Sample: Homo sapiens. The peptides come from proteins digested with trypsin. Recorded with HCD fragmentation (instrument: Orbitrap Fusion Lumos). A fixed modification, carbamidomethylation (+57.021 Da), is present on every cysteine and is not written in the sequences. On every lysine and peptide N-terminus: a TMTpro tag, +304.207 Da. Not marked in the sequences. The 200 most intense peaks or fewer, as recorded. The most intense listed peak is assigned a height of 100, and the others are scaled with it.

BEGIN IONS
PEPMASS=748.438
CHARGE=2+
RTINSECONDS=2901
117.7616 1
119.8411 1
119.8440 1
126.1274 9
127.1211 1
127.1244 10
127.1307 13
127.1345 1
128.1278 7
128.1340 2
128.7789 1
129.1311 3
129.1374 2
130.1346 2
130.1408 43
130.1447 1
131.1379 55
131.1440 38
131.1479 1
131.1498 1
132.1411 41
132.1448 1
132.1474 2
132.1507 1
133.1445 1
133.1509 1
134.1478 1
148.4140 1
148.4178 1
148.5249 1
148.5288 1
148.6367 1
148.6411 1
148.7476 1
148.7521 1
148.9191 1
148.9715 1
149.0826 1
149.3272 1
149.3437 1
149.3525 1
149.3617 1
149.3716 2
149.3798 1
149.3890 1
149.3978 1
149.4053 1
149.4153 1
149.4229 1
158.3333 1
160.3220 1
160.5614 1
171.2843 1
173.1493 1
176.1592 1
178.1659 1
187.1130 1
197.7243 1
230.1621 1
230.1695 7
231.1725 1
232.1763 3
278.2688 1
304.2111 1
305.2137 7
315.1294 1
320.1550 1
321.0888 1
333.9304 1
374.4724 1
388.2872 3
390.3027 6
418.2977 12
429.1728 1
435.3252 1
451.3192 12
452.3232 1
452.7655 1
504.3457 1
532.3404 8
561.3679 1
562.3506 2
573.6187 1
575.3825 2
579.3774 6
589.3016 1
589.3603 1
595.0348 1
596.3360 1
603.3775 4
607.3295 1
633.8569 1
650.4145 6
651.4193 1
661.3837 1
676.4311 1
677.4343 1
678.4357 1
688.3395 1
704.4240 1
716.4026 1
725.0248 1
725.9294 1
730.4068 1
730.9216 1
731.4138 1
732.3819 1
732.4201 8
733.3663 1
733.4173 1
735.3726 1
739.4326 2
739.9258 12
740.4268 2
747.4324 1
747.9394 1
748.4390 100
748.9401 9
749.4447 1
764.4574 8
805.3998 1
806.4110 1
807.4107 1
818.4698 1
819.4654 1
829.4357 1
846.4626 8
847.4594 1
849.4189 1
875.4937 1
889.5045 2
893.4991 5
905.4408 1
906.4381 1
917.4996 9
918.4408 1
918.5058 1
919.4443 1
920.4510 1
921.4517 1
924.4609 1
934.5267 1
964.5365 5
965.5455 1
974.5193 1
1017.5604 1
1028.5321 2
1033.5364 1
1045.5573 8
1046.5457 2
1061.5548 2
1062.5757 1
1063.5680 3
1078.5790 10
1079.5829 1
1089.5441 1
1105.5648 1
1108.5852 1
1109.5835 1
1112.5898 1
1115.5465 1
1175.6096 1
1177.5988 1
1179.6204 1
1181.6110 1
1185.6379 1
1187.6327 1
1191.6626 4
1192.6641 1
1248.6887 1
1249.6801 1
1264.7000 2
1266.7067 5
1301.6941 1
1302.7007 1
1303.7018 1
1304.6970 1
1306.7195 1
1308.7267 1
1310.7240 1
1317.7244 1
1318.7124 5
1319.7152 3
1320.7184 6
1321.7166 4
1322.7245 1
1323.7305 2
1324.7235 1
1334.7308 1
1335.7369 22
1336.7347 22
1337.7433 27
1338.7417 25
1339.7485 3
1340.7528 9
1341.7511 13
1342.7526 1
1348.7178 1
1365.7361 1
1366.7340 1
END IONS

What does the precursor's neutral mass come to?
By the relation M = (m/z − 1.00728) × 2, M is 1494.861 Da.

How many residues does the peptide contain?
Residue count: 8.

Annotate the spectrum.
| m/z | ion |
|---|---|
| 451.3192 | y1 |
| 579.3774 | y2 |
| 650.4145 | y3 |
| 764.4574 | y4 |
| 893.4991 | y5 |
| 964.5365 | y6 |
| 1078.5790 | y7 |
| 418.2977 | b1 |
| 532.3404 | b2 |
| 603.3775 | b3 |
| 732.4201 | b4 |
| 846.4626 | b5 |
| 917.4996 | b6 |
| 1045.5573 | b7 |
| 561.3679 | y2-H2O |
| 562.3506 | y2-NH3 |
| 875.4937 | y5-H2O |
| 1061.5548 | y7-NH3 |
| 829.4357 | b5-NH3 |
| 1028.5321 | b7-NH3 |
| 390.3027 | a1 |
| 504.3457 | a2 |
| 575.3825 | a3 |
| 704.4240 | a4 |
| 818.4698 | a5 |
| 889.5045 | a6 |
| 1017.5604 | a7 |
| 739.4326 | prec-H2O 2+ |
| 739.9258 | prec-NH3 2+ |
| 748.4390 | prec 2+ |
| 315.1294 | int. NAE |
| 429.1728 | int. NAEN |
| 305.2137 | tag ion |
| 126.1274 | reporter |
| 127.1211 | reporter |
| 127.1244 | reporter |
| 127.1307 | reporter |
| 127.1345 | reporter |
| 128.1278 | reporter |
| 128.1340 | reporter |
| 129.1311 | reporter |
| 129.1374 | reporter |
| 130.1346 | reporter |
| 130.1408 | reporter |
| 130.1447 | reporter |
| 131.1379 | reporter |
| 131.1440 | reporter |
| 131.1479 | reporter |
| 131.1498 | reporter |
| 132.1411 | reporter |
| 132.1448 | reporter |
| 132.1474 | reporter |
| 132.1507 | reporter |
| 133.1445 | reporter |
| 133.1509 | reporter |
| 134.1478 | reporter |
| 452.3232 | y1 13C |
| 651.4193 | y3 13C |
| 733.4173 | b4 13C |
| 740.4268 | prec-NH3 2+ 13C |
| 748.9401 | prec 2+ 13C |
| 749.4447 | prec 2+ 13C2 |
| 847.4594 | b5 13C |
| 918.5058 | b6 13C |
| 965.5455 | y6 13C |
| 1079.5829 | y7 13C |

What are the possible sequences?
LNAENAQK (0.99)

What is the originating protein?
Ran-specific GTPase-activating protein (RANBP1, P43487), residues 143 to 150.

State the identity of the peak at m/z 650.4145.
The identity of the m/z 650.4145 peak is y3: the last 3 residues (AQK), charge 1+.

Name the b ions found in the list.
b1, b2, b3, b4, b5, b6 and b7.